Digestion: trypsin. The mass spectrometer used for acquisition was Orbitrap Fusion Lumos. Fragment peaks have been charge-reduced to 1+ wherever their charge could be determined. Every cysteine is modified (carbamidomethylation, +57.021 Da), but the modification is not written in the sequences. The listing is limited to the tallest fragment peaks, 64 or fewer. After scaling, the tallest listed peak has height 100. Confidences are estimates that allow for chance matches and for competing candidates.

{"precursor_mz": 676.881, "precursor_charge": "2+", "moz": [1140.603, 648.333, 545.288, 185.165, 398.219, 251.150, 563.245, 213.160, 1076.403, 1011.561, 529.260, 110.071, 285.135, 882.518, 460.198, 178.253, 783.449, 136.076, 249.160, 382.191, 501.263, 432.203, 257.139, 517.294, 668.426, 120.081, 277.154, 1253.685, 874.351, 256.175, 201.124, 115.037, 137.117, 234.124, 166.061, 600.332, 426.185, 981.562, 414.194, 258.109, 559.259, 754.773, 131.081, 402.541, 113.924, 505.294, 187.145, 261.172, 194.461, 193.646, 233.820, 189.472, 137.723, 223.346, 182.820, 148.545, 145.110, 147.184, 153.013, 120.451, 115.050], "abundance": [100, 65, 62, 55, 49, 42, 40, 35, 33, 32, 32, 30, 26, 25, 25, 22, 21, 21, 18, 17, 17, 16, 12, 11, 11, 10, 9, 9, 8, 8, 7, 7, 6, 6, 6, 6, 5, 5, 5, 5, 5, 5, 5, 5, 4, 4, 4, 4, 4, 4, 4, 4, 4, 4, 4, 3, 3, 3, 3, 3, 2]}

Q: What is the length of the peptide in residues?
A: 11 residues.

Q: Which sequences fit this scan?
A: VLEEVDWLITK[Label:13C(6)15N(2)], probability 99%

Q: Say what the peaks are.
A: 137.117 = y1-H2O | 185.165 = a2 | 213.160 = b2 | 256.175 = y2 | 668.426 = y5 | 783.449 = y6 | 882.518 = y7 | 1011.561 = y8 | 1140.603 = y9 | 1253.685 = y10

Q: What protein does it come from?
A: Fanconi anemia group I protein (FANCI, Q9NVI1), residues 1095 to 1105.

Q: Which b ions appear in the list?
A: b2.